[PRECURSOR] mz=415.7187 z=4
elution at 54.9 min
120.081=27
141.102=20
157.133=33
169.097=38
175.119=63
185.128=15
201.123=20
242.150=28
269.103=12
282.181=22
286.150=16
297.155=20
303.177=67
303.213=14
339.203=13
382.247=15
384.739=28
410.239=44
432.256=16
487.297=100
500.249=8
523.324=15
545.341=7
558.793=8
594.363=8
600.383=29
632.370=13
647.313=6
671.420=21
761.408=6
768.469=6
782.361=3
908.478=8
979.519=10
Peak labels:
mz,ion
120.081,immonium F
175.119,y_1
201.123,a_2
303.213,y_2
432.256,y_3
545.341,y_4
558.793,y_9^2+
632.370,y_5
761.408,y_6
908.478,y_7
979.519,y_8
Putative IDs:
#1 VEAIMHAFESLEKR (confidence 0.99)
Modifications: none
Elemental formula: C73H118N20O22S
Calculated mass: 1658.8450 Da
Precursor mass error: +0.4 ppm
Intensity explained: 25%
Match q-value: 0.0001
Species: Mus musculus
Measured neutral mass: 1658.846 Da

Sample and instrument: Sample source (organism): Mus musculus. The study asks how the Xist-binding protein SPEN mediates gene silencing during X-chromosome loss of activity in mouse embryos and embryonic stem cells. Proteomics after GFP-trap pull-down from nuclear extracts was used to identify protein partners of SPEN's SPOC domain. Experimental condition: material: nuclear extract; extract: GFP-trap immunoprecipitate. The protease used was trypsin. How were the spectra acquired? On Q Exactive HF-X, using HCD.